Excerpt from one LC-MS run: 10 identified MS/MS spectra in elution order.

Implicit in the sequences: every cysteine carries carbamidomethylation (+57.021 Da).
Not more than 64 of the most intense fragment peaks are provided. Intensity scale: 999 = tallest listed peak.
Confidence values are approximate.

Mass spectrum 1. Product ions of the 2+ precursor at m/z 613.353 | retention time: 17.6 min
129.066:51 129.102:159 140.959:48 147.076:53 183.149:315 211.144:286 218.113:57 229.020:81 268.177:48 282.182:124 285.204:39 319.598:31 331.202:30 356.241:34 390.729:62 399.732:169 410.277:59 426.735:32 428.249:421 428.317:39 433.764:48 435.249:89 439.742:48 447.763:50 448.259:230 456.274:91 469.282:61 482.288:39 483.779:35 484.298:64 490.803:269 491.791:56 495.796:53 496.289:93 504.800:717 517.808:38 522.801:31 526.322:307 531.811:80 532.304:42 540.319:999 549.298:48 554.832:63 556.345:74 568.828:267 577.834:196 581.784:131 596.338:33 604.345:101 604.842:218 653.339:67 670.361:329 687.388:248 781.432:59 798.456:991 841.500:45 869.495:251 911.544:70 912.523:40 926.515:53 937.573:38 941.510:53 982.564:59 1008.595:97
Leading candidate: KRAQGEKPLAGA
Reliability: 99%
Competing matches: none in contention
Assigned peaks: 540.319 is b10^2 | 798.456 is b7 | 504.800 is b9^2 | 428.249 is y5 | 670.361 is b6 | 183.149 is PL-28 internal | 211.144 is PL internal | 568.828 is b11^2 | 448.259 is b8^2 | 604.842 is precursor-17^2 | 399.732 is b7^2 | 282.182 is PLA internal | 604.345 is precursor-18^2 | 1008.595 is b9 | 496.289 is b9-17^2 | 531.811 is b10-17^2 | 556.345 is y6 | 653.339 is b6-17 | 484.298 is b4 | 390.729 is b7-18^2 | 781.432 is b7-17 | 410.277 is KPLA internal | 218.113 is y3 | 941.510 is y10 | 147.076 is y2 | 495.796 is b9-18^2 | 129.066 is y2-18 | 268.177 is b2-17 | 439.742 is b8-17^2 | 285.204 is b2 | 356.241 is b3 | 426.735 is y9-18^2

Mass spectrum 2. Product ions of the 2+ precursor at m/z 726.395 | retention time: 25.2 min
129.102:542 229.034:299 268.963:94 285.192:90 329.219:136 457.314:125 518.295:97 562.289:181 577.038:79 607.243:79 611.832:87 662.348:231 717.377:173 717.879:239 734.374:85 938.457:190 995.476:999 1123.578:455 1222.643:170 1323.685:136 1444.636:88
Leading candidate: KTVKGGFSETRIE
Reliability: 99%
Competing matches: none in contention
Assigned peaks: 995.476 is y9 | 1123.578 is y10 | 717.879 is precursor-17^2 | 662.348 is y12^2 | 938.457 is y8 | 562.289 is y10^2 | 1222.643 is y11 | 1323.685 is y12 | 329.219 is b3 | 457.314 is b4 | 518.295 is y4 | 285.192 is VKG internal | 611.832 is y11^2 | 734.374 is y6

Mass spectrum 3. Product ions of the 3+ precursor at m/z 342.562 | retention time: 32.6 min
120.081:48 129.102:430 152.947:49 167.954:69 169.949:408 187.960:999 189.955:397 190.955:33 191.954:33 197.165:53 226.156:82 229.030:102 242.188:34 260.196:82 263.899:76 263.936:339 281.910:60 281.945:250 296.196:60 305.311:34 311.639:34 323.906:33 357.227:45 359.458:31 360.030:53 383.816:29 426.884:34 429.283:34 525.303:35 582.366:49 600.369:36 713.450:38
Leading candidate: KLAPKDIKI
Reliability: 90%
Competing matches: none in contention
Assigned peaks: 260.196 is y2 | 296.196 is b3-17 | 357.227 is y6^2 | 713.450 is y6 | 242.188 is b2

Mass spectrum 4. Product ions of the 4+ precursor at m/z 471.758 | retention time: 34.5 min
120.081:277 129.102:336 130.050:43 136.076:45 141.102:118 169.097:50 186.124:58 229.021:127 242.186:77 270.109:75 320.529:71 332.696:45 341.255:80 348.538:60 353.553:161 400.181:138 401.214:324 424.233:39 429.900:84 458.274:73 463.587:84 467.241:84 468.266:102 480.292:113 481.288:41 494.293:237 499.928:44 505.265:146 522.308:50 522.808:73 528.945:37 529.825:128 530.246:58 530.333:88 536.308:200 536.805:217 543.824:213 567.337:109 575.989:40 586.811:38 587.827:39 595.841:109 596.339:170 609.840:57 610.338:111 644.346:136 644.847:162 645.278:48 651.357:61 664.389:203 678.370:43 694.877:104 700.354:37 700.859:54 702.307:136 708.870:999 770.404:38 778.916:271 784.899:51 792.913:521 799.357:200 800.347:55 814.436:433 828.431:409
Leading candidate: KGGPRPRPEPSQEPAALP
Reliability: 90%
Competing matches: none in contention
Assigned peaks: 708.870 is b13^2 | 792.913 is b15^2 | 828.431 is b16^2 | 536.805 is b10^2 | 644.847 is b12^2 13C | 505.265 is b14^3 | 644.346 is b12^2 | 429.900 is b12^3 | 186.124 is b2 | 700.859 is b13-17^2 13C | 169.097 is b2-17 | 528.945 is b15^3 | 700.354 is b13-17^2

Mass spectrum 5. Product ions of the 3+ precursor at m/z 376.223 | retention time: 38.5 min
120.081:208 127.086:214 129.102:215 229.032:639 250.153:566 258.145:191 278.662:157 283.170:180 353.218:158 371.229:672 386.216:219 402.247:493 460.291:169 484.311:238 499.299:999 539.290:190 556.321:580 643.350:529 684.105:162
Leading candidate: KELLSGPNRL
Reliability: 99%
Competing matches: none in contention
Assigned peaks: 499.299 is y4 | 371.229 is b3 | 556.321 is y5 | 250.153 is y4^2 | 643.350 is y6 | 402.247 is y3 | 484.311 is b4 | 258.145 is b2 | 539.290 is y5-17 | 353.218 is b3-18 | 278.662 is y5^2

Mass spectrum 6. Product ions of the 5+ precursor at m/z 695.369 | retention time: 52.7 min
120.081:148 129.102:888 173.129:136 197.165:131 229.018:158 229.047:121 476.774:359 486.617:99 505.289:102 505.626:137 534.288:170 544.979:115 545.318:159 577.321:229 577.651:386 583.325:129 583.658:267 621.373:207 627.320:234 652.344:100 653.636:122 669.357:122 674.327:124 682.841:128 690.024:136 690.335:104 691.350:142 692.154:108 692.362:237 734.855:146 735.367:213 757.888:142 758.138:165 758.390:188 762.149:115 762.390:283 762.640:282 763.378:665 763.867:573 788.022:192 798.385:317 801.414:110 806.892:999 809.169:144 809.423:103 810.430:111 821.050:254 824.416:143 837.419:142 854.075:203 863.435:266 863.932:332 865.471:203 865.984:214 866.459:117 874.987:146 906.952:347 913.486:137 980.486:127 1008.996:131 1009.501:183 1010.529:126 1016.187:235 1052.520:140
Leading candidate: KISVPPVRNLHQSGFSLSGSQADDHIARRTAQ
Reliability: 90%
Competing matches: none in contention
Assigned peaks: 806.892 is y15^2 | 763.378 is y14^2 | 476.774 is y8^2 | 906.952 is y17^2 | 863.932 is y16^2 13C | 798.385 is y15-17^2 | 583.658 is b16^3 13C | 863.435 is y16^2 | 627.320 is y11^2 | 621.373 is b11^2 | 865.471 is b16-18^2 | 1009.501 is y19^2 13C | 534.288 is y9^2 | 120.081 is immonium F | 691.350 is y12^2 | 1052.520 is y20^2 | 505.626 is b14^3 13C | 1008.996 is y19^2 | 583.325 is b16^3 | 682.841 is y12-17^2 | 980.486 is y18^2 | 505.289 is b14^3

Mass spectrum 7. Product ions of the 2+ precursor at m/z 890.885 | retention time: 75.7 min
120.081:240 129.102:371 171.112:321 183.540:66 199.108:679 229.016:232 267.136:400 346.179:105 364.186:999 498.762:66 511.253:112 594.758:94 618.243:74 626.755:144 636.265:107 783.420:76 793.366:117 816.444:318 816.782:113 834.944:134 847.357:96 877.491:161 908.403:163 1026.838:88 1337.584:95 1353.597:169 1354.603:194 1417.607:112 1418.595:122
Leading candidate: KQM[Oxidation]FGNADM[Oxidation]NTFPTF
Reliability: 90%
Competing matches: none in contention
Assigned peaks: 364.186 is y3 | 199.108 is PT internal | 267.136 is y2 | 171.112 is PT-28 internal | 120.081 is immonium F | 1354.603 is b12-64 13C | 1353.597 is b12-64 | 908.403 is b8 | 626.755 is b11-18^2 | 793.366 is b7 | 511.253 is y4 | 1417.607 is b12 | 346.179 is y3-18

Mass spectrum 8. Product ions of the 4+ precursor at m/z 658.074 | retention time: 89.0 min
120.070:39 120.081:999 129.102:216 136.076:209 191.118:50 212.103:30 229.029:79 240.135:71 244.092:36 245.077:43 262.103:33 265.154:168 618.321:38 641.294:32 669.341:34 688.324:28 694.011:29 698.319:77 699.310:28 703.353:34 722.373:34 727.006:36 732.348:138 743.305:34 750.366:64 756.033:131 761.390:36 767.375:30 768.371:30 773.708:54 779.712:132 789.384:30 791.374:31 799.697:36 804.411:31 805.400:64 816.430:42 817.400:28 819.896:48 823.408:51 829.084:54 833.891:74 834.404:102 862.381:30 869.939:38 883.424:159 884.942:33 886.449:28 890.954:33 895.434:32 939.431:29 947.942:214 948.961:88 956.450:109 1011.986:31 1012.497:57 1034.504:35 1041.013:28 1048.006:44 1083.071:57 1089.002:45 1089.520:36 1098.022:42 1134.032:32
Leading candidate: KEGYYGYTGAFRCLVEKGDVAFV
Reliability: 99%
Competing matches: none in contention
Assigned peaks: 120.081 is immonium F | 947.942 is b16^2 | 136.076 is immonium Y | 265.154 is y2 | 883.424 is b15^2 | 732.348 is b19^3 | 834.404 is y22^3 | 698.319 is b6 | 833.891 is b14^2 | 240.135 is b2-18 | 1012.497 is b17^2 13C | 1089.002 is b19-18^2 | 1098.022 is b19^2 | 761.390 is y13-18^2 | 1089.520 is b19-17^2 | 884.942 is y16^2 | 641.294 is b5 | 791.374 is y21^3 | 1011.986 is b17^2 | 939.431 is b16-17^2 | 694.011 is b18^3 | 688.324 is b12-18^2

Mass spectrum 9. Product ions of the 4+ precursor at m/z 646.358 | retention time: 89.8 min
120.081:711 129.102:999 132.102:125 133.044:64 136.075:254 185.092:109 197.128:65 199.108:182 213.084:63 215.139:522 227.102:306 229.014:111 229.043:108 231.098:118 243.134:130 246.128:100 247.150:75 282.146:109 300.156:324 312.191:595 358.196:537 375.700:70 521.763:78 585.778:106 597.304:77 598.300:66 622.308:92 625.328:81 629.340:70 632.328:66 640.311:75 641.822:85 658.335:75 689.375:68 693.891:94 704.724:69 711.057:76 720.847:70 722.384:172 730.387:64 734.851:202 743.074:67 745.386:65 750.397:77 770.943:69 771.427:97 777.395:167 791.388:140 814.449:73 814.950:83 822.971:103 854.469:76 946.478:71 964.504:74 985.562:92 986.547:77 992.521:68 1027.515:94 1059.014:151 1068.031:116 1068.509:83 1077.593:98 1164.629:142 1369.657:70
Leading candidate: KTVEEALTIKNTDIAKELCLPPV
Reliability: 90%
Competing matches: none in contention
Assigned peaks: 312.191 is y3 | 215.139 is y2 | 722.384 is b13^2 | 771.427 is b7 | 985.562 is b9 | 814.950 is b15^2 13C | 854.469 is b8-18 | 658.335 is b6 | 814.449 is b15^2 | 197.128 is y2-18 | 133.044 is immonium C(cam)

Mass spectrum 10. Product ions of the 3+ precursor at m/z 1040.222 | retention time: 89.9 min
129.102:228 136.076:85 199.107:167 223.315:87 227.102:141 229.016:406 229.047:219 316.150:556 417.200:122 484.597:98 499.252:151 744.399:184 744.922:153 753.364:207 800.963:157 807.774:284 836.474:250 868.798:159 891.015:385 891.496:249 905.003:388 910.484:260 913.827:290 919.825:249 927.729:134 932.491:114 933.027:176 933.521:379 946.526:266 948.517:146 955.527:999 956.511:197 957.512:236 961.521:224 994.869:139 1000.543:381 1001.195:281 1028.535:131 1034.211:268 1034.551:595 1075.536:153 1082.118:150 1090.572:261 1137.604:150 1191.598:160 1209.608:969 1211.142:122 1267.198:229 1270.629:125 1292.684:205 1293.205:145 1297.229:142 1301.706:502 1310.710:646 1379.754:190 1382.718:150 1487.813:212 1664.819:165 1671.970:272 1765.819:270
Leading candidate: KNSPLVSRLTLYDIAHTPGVAADLSHIET
Reliability: 90%
Competing matches: none in contention
Assigned peaks: 955.527 is b17^2 | 1209.608 is y12 | 1310.710 is b25^2 | 1034.551 is precursor-17^3 | 316.150 is DLS internal | 1301.706 is b25-18^2 | 905.003 is b16^2 | 1671.970 is b15 | 1034.211 is precursor-18^3 | 946.526 is b17-18^2 | 836.474 is b15^2 | 1267.198 is b24^2 | 1487.813 is b13 | 199.107 is TP internal | 1191.598 is y12-18 | 800.963 is b14^2 | 499.252 is y4 | 1082.118 is b20^2 | 136.076 is immonium Y

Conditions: Material from Homo sapiens was analysed. Sample conditions: material: frontal cortex; clinical group: Alzheimer's disease. Digestion enzyme: Lys-N. Measured on Orbitrap Eclipse (HCD).